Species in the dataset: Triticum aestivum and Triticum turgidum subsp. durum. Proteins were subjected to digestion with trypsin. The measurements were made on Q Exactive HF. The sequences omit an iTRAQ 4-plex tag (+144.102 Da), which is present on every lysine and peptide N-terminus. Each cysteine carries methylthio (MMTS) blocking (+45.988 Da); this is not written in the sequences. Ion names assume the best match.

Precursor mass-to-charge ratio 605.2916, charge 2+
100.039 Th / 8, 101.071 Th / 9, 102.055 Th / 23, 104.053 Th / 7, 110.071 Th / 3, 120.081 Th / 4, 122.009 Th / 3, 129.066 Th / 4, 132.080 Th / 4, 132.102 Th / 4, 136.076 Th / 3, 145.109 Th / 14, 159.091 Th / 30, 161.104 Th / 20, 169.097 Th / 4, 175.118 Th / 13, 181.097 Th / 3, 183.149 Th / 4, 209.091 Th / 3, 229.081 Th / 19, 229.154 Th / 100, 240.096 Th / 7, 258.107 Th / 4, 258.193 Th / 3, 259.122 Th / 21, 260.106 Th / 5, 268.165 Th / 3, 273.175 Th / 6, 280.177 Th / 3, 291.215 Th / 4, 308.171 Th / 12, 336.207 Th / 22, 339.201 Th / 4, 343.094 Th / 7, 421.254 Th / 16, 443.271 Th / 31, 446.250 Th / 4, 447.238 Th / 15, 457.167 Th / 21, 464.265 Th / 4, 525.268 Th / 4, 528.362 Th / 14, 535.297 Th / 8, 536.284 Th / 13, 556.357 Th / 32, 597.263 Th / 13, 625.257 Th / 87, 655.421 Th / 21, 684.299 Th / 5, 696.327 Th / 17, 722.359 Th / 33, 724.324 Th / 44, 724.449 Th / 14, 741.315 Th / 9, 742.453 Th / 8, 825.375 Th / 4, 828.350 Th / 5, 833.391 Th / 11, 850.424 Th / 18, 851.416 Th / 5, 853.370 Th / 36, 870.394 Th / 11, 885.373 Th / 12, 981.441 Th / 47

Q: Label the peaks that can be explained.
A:
* 132.102 = y1 +L
* 229.154 = y2 +P
* 308.171 = b1 +Y
* 457.167 = b2 +C
* 625.257 = b4 +PA
* 724.324 = b5 +V
* 853.370 = b6 +E
* 339.201 = y3-H2O
* 885.373 = y8-NH3
* 280.177 = a1
* 597.263 = a4
* 696.327 = a5
* 825.375 = a6
* 268.165 = internal PAV
* 525.268 = internal PAVEQ
* 101.071 = imm(Q)
* 102.055 = imm(E)
* 136.076 = imm(Y)
* 145.109 = whole tag

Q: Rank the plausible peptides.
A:
* YCPAVEQPL, probability 0.99

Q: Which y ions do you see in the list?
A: y1 and y2.

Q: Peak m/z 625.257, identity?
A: Peak m/z 625.257 -> b4: the first 4 residues (YCPA), charge 1+.

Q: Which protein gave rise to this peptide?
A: Alpha-amylase/trypsin inhibitor CM3 (P17314, Triticum aestivum), residues 158 to 166; the same sequence is also encoded elsewhere (other genes: 8).

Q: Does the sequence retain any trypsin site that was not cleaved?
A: No site was missed.